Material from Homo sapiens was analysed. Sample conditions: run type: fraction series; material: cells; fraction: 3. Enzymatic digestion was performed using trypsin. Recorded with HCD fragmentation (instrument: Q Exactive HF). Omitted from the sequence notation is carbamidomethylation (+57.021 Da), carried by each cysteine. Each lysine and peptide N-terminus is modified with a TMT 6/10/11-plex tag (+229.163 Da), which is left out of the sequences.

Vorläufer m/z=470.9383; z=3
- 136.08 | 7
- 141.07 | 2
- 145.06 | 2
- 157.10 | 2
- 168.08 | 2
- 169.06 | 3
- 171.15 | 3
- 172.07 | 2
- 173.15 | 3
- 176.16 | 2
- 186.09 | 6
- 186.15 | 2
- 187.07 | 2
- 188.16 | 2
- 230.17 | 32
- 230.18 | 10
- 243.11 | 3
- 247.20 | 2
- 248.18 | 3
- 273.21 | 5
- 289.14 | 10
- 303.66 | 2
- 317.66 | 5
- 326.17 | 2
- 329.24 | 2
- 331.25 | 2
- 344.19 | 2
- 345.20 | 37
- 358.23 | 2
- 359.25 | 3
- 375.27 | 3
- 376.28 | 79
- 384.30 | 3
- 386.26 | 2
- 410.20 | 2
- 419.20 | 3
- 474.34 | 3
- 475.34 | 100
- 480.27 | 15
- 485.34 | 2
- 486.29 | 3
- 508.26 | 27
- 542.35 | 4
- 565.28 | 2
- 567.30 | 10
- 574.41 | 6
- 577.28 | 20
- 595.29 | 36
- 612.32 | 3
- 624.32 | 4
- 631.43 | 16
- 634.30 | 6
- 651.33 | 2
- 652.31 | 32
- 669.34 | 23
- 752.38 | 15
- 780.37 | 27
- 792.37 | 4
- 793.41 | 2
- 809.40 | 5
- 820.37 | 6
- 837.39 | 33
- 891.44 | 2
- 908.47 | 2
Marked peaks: 376.28 [y1 +K]; 475.34 [y2 +V]; 574.41 [y3 +V]; 631.43 [y4 +G]; 345.20 [b1 +D]; 508.26 [b2 +Y]; 595.29 [b3 +S]; 652.31 [b4 +G]; 780.37 [b5 +Q]; 837.39 [b6 +G]; 359.25 [y1-NH3]; 577.28 [b3-H2O]; 634.30 [b4-H2O]; 820.37 [b6-NH3]; 480.27 [a2]; 567.30 [a3]; 624.32 [a4]; 752.38 [a5]; 809.40 [a6]; 145.06 [int. SG]; 157.10 [int. GV]; 186.09 [int. GQ]; 243.11 [int. GQG]; 136.08 [Y immonium]; 230.17 [intact tag]
Candidate peptides: {"DYSGQGVVK": 0.99}
PTMs: only the fixed ones; Formula: C57[13C]8H105N13[15N]2O19; Theoretical neutral mass: 1409.7920 Da; Matched intensity: 80%; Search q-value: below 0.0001; Source protein: WD repeat-containing protein 1 (WDR1, O75083); Species: Homo sapiens